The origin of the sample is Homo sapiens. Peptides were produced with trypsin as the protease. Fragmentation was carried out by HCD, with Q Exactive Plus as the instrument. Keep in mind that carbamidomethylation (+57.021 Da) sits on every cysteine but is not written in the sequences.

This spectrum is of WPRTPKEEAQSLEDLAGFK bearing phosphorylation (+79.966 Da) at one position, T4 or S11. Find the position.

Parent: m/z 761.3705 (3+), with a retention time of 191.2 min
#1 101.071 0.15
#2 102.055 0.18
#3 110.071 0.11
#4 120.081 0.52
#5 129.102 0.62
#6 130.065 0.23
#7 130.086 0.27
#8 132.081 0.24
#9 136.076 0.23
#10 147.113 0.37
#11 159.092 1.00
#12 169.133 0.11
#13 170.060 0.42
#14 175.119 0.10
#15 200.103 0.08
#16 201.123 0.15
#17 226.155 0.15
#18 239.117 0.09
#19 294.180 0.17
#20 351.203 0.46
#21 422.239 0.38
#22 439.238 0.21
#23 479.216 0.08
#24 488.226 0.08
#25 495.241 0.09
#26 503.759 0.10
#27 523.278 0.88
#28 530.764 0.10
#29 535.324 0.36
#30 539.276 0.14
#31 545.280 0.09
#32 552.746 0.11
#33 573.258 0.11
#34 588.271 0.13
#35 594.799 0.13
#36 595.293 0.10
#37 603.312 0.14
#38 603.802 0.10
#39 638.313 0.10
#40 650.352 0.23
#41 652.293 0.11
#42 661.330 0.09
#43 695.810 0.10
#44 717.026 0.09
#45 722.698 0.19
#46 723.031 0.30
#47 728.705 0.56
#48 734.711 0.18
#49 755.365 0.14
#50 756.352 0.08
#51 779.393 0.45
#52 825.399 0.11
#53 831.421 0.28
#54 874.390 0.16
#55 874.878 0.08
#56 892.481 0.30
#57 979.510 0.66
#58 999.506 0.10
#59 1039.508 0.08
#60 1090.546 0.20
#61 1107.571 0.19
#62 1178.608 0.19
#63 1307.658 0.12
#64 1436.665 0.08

The modification lies on T4, hence WPRT(ph)PKEEAQSLEDLAGFK. T4 accounts for y15^2+ at 831.421, y9 at 979.510 and y11 at 1178.608, which S11 cannot do.

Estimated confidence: 99%
Identified fragments: 101.071 imm. Q, 102.055 imm. E, 120.081 imm. F, 129.102 y1-H2O, 130.086 y1-NH3, 147.113 y1, 159.092 imm. W, 200.103 int AQ, 201.123 int SL, 226.155 int PK, 294.180 y2, 351.203 y3, 422.239 y4, 439.238 b7-H3PO4^2+, 479.216 b7-H2O^2+, 488.226 b7^2+, 503.759 b8-H3PO4^2+, 523.278 b4-H3PO4, 535.324 y5, 539.276 b9-H3PO4^2+, 545.280 y10-H2O^2+, 552.746 b8^2+, 588.271 b9^2+, 603.312 b10-H3PO4^2+, 650.352 y6, 652.293 b10^2+, 695.810 b11^2+, 728.705 p-H3PO4^3+, 755.365 p-H2O^3+, 779.393 y7, 825.399 b14-H3PO4^2+, 831.421 y15^2+, 874.390 b14^2+, 892.481 y8, 979.510 y9, 999.506 y18-H3PO4^2+, 1039.508 y18-H2O^2+, 1090.546 y10-NH3, 1107.571 y10, 1178.608 y11, 1307.658 y12